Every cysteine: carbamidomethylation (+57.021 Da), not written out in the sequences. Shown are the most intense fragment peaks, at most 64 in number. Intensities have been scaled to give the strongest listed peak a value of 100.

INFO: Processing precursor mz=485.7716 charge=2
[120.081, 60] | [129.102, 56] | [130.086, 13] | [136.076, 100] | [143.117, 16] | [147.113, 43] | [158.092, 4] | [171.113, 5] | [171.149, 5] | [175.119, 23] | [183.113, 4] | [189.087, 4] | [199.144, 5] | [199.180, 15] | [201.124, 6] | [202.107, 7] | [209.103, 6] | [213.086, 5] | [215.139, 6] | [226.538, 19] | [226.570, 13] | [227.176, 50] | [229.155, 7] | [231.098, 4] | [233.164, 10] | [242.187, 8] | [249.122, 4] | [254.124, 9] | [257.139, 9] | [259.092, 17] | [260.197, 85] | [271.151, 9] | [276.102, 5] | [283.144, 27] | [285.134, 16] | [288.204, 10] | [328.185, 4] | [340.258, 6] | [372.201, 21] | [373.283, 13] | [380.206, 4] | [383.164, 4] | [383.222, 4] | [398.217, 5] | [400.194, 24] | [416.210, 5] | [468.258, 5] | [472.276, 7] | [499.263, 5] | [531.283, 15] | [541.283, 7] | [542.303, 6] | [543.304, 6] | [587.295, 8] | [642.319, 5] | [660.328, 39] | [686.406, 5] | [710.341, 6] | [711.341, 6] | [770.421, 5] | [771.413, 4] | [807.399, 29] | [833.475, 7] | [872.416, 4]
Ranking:
1. HFITPDLK [0.99]
Theoretical neutral mass: 969.5284 Da
Mass error: +0.3 ppm
Intensity explained: 35%
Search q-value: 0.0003
Protein: Methyl-accepting transducer domain-containing protein (CBS1_04160, A0ABX5QRG9)
Neutral mass: 969.529 Da
Cleavage: one end was not made by the enzyme
Identified fragments:
mz,ion
120.081,imm F
129.102,y1-H2O
130.086,y1-NH3
147.113,y1
242.187,y2-H2O
257.139,a2
260.197,y2
285.134,b2
380.206,b3-H2O
398.217,b3
472.276,y4
499.263,b4
686.406,y6
711.341,b6
833.475,y7

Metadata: This sample is of Fervidobacterium changbaicum origin. Sample conditions: strain: CBS-1; genome: CP026721. Cleaved with trypsin. Data were collected on Orbitrap Exploris 480.